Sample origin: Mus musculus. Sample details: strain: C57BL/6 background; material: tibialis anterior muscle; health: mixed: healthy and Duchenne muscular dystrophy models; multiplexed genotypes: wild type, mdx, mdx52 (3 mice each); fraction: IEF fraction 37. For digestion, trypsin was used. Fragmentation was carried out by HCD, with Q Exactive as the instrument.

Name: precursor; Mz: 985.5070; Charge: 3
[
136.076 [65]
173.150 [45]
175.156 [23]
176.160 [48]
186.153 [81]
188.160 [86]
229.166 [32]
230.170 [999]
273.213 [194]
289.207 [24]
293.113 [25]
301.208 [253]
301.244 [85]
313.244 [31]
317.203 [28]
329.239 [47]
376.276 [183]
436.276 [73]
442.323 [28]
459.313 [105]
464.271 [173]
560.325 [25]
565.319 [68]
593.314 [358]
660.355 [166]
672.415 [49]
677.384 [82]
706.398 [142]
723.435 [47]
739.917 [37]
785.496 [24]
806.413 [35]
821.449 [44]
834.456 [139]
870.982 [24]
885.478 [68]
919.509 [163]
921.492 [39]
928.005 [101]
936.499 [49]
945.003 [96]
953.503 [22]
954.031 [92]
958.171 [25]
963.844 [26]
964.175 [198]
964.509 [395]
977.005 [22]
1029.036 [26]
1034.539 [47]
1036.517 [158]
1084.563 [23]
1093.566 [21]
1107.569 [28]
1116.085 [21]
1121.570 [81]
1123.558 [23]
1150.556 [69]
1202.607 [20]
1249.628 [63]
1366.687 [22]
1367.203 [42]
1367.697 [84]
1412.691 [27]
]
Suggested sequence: [TMT6plex]-AYELQSDNVYK[TMT6plex]SDLEW[Dioxidation]M[Oxidation]K[TMT6plex]
Posterior probability: 85%
Modifications: a TMT 6/10/11-plex tag on the N-terminus, a TMT 6/10/11-plex tag on K11, dioxidation on W16, oxidation on M17 and a TMT 6/10/11-plex tag on K18; Formula: C123[13C]12H207N26[15N]3O42S; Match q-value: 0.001; Taxon: Mus musculus; Precursor neutral mass: 2953.499 Da; Residues whose order the peaks leave open: S12-E15, W16-M17
Marked peaks: 136.076 (imm. Y); 230.170 (intact tag); 273.213 (a(1)); 301.208 (b(1)); 376.276 (y(1)); 436.276 (a(2)); 459.313 (y(2)-CH4SO); 464.271 (b(2)); 560.325 (internal-K[TMT6plex]SD); 565.319 (a(3)); 593.314 (b(3)); 677.384 (y(3)-CH4SO); 706.398 (b(4)); 834.456 (b(5)); 885.478 (b(11)^2); 919.509 (y(5)-CH4SO); 921.492 (b(6)); 964.175 (parent-CH4SO^3); 964.509 (parent-CH4SO^3 M+1); 1034.539 (b(14)-NH3^2); 1036.517 (b(7)); 1107.569 (b(15)^2); 1121.570 (y(7)-CH4SO); 1150.556 (b(8)); 1249.628 (b(9)); 1412.691 (b(10))